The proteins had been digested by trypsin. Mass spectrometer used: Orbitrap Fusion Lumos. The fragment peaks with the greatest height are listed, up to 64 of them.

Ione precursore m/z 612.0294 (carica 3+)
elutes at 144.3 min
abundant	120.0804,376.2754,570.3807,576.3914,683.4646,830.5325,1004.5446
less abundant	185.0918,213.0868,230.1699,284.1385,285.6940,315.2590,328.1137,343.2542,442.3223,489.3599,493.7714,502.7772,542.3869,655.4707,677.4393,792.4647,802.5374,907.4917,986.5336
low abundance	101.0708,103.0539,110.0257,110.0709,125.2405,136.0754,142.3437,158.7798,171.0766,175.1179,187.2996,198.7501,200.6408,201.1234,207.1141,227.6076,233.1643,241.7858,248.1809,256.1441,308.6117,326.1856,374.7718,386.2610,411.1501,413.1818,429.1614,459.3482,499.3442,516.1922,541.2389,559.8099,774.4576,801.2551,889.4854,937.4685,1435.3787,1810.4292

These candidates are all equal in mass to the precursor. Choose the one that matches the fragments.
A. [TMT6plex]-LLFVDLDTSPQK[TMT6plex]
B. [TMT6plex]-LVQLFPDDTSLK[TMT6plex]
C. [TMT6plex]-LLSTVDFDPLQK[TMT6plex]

B ([TMT6plex]-LVQLFPDDTSLK[TMT6plex]).

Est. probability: 0.99
Identified fragments: y1 at 376.2754; y2 at 489.3599; y3 at 576.3914; y4 at 677.4393; y5 at 792.4647; y6 at 907.4917; y7 at 1004.5446; y7++ at 502.7772; b1 at 343.2542; b2 at 442.3223; b3 at 570.3807; b4 at 683.4646; b5 at 830.5325; y5-H2O at 774.4576; y6-H2O at 889.4854; y7-H2O at 986.5336; y7-H2O++ at 493.7714; a1 at 315.2590; a3 at 542.3869; a4 at 655.4707; a5 at 802.5374; internal PD-CO at 185.0918; internal SL at 201.1234; internal PD at 213.0868; internal PDD at 328.1137; internal PDDT at 429.1614; internal PDDTS at 516.1922; Q immonium at 101.0708; F immonium at 120.0804; intact tag at 230.1699